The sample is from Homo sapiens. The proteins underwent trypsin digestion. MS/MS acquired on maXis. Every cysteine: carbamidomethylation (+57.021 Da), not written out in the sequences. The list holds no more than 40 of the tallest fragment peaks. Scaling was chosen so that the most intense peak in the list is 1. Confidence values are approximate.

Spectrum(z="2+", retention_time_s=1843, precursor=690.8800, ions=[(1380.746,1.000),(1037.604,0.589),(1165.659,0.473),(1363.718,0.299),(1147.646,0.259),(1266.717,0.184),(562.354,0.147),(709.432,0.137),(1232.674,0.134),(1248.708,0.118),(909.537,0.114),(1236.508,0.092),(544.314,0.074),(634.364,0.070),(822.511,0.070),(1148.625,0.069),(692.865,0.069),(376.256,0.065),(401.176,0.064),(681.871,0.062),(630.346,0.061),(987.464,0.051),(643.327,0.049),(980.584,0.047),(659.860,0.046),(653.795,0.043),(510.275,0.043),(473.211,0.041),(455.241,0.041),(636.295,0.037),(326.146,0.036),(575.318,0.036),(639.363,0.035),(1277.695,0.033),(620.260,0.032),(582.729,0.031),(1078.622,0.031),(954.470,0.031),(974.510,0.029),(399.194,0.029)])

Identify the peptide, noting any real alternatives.
NTQGASLFSVTKK
Estimated probability: 0.99
Lower-ranked matches: none found

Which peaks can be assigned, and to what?
326.146: b3-H2O, 376.256: y3, 401.176: b4, 562.354: y5, 681.871: parent-H2O++, 709.432: y6, 822.511: y7, 909.537: y8, 980.584: y9, 1037.604: y10, 1147.646: y11-H2O, 1148.625: y11-NH3, 1165.659: y11, 1248.708: y12-H2O, 1266.717: y12, 1380.746: parent

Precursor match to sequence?
Calculated m/z: 690.8777; error: +3.3 ppm.

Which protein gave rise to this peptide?
Plasminogen (PLG, P00747), residues 27 to 39.

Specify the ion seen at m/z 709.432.
m/z 709.432 is identified as y6, representing the last 6 residues (FSVTKK), charge 1+.